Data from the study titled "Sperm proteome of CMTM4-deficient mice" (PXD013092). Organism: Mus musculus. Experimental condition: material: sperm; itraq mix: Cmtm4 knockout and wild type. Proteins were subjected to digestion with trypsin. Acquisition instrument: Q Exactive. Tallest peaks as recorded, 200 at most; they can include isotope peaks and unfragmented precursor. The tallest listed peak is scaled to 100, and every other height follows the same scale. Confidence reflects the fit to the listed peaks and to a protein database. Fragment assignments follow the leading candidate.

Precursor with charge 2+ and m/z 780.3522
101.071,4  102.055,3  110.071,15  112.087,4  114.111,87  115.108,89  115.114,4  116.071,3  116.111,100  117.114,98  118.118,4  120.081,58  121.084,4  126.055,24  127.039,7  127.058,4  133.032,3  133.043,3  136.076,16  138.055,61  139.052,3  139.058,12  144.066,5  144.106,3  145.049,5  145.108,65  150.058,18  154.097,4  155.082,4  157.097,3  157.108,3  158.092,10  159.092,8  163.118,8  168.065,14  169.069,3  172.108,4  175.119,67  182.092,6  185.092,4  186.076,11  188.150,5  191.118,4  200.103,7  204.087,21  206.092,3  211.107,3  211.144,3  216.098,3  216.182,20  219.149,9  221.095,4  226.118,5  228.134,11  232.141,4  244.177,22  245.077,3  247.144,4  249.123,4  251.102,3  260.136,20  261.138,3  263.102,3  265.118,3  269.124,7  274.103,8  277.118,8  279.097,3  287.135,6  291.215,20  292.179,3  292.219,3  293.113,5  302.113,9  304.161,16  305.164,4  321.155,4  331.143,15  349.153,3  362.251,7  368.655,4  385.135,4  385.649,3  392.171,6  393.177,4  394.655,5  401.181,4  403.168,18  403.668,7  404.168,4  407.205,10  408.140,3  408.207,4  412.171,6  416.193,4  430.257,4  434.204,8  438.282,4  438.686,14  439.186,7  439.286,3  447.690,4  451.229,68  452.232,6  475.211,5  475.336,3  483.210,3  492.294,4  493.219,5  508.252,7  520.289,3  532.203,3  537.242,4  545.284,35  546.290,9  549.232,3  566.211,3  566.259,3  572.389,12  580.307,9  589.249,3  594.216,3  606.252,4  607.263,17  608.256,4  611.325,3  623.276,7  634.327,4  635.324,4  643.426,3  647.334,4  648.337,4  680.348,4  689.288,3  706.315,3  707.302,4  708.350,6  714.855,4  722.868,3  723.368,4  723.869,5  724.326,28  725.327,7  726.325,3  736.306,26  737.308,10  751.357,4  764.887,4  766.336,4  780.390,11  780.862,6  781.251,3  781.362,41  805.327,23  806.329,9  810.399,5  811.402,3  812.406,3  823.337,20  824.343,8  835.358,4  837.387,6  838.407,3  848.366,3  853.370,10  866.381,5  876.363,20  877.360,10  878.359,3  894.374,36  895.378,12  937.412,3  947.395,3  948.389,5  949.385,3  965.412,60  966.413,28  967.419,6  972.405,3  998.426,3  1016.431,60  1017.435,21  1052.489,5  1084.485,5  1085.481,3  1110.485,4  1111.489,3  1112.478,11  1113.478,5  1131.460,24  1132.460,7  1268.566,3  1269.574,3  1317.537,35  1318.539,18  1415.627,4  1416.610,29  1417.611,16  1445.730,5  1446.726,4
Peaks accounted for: 150.058 is y1+ | 221.095 is y2+ | 349.153 is y3+ | 232.141 is b1+ | 392.171 is b2+ | 493.219 is b3+ | 607.263 is b4+ | 736.306 is b5+ | 823.337 is b6+ | 894.374 is b7+ | 965.412 is b8+ | 1112.478 is b9+ | 331.143 is y3-H2O+ | 475.211 is b3-H2O+ | 589.249 is b4-H2O+ | 805.327 is b6-H2O+ | 876.363 is b7-H2O+ | 947.395 is b8-H2O+ | 948.389 is b8-NH3+ | 866.381 is a7+ | 937.412 is a8+ | 1084.485 is a9+ | 101.071 is imm(Q) | 102.055 is imm(E) | 120.081 is imm(F) | 133.043 is imm(C(cam)) | 145.108 is cleaved tag | 114.111 is reporter | 115.108 is reporter | 115.114 is reporter | 116.111 is reporter | 117.114 is reporter | 118.118 is reporter isotope | 121.084 is imm(F) isotope | 737.308 is b5+ isotope | 806.329 is b6-H2O+ isotope | 824.343 is b6+ isotope | 877.360 is b7-H2O+ isotope | 878.359 is b7-H2O+ 2nd isotope | 895.378 is b7+ isotope | 949.385 is b8-NH3+ isotope | 966.413 is b8+ isotope | 967.419 is b8+ 2nd isotope | 1085.481 is a9+ isotope | 1113.478 is b9+ isotope
Proposed sequence: [iTRAQ4plex]-SC[Carbamidomethyl]TNESAAFVQAM - 0.99
Modifications: an iTRAQ 4-plex tag on the N-terminus and carbamidomethylation on C2
Elemental formula: C61[13C]3H102N17[15N]O23S2
Mass error: +1.3 ppm
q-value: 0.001
Precursor neutral mass: 1558.690 Da
Order not fixed by the main ion series: none